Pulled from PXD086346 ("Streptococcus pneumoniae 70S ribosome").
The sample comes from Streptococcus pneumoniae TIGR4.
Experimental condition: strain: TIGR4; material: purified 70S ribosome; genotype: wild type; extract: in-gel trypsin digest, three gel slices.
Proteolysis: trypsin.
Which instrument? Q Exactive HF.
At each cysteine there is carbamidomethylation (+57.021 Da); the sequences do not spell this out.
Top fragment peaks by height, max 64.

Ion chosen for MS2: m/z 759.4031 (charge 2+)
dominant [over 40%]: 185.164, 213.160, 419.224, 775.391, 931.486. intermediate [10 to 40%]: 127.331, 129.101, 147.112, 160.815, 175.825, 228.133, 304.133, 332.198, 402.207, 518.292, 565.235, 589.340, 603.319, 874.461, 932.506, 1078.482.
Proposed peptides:
1) IVLNM(ox)GVGEAVSNAK - 0.99
Calculated mass: 1516.7919 Da; Protein: Large ribosomal subunit protein uL5 (rplE, Q97SV1); Position in protein: 35-49; Species: Streptococcus pneumoniae
Matched peaks:
- 129.10: y1-H2O+
- 147.11: y1+
- 185.16: a2+
- 213.16: b2+
- 228.13: LN internal
- 304.13: M(ox)GV internal
- 332.20: y3+
- 419.22: y4+
- 518.29: y5+
- 775.39: y8+
- 874.46: y9+
- 931.49: y10+